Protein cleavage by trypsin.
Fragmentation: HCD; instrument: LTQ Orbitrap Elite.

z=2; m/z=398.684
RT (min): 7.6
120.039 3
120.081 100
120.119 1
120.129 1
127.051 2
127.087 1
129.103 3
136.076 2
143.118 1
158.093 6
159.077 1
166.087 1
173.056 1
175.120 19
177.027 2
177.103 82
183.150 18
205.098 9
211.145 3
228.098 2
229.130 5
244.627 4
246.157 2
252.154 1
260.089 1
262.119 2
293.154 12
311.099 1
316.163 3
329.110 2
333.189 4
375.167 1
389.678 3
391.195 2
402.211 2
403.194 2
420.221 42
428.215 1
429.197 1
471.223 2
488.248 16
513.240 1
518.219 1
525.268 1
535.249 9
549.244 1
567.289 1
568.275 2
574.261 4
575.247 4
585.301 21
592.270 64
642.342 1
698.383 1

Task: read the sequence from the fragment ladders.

The neutral mass of the precursor (m/z 398.684, 2+) is 795.353 Da.

From a start of water plus a proton (19.018), the y ions read from the C-terminal end:
y1 175.120: +156.102 = R
y2 246.157: +71.037 = A
y3 333.189: +87.032 = S
y4 420.221: +87.032 = S
y5 535.249: +115.028 = D
y6 592.270: +57.021 = G
Whole peptide (MH+) minus the last y ion: 204.09 = perhaps F + G (order unknown)

We read the b series from the N-terminus, starting from a proton (1.007):
b2 205.098: +204.091 = perhaps F + G (order unknown)
b3 262.119: +57.021 = G

Sequence with mass gaps: (204.091 Da)GDSSAR.

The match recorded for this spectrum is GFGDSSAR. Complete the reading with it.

Gap 204.091 -> GF (204.090)
Its calculated mass is 795.351 Da, and the precursor gives 795.353.

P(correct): 99%
Fragment matches: 120.08 (imm. F) | 158.09 (y1-NH3) | 159.08 (internal SA) | 173.06 (internal GD) | 175.12 (y1) | 177.10 (a2) | 205.10 (b2) | 229.13 (y2-NH3) | 246.16 (y2) | 260.09 (internal GDS) | 262.12 (b3) | 316.16 (y3-NH3) | 333.19 (y3) | 389.68 (precursor-H2O++) | 402.21 (y4-H2O) | 403.19 (y4-NH3) | 420.22 (y4) | 518.22 (y5-NH3) | 535.25 (y5) | 574.26 (y6-H2O) | 575.25 (y6-NH3) | 592.27 (y6)